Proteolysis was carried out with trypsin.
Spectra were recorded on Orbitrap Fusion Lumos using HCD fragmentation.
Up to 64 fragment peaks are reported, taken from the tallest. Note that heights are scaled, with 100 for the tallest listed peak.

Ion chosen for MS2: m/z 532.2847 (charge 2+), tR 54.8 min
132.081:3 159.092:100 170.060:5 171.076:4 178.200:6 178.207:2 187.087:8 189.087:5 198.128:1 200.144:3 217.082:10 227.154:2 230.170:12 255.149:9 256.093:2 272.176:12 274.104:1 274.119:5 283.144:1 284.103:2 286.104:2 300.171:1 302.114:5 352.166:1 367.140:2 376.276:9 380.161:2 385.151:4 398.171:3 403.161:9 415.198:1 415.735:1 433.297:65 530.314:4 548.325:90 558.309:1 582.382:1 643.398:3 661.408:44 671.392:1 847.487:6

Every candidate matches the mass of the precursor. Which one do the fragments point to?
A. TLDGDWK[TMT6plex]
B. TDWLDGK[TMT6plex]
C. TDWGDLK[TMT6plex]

Option B. Looking at matched b and y ions, we get 1 for A, 7 for B and 5 for C.

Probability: 98%
Peaks accounted for: 376.276 (y1+); 433.297 (y2+); 548.325 (y3+); 661.408 (y4+); 847.487 (y5+); 217.082 (b2+); 403.161 (b3+); 530.314 (y3-H2O+); 643.398 (y4-H2O+); 415.735 (y5-NH3++); 385.151 (b3-H2O+); 189.087 (a2+); 272.176 (internal-WL-CO); 274.119 (internal-DW-CO); 300.171 (internal-WL); 302.114 (internal-DW); 415.198 (internal-DWL); 159.092 (imm W); 230.170 (intact tag)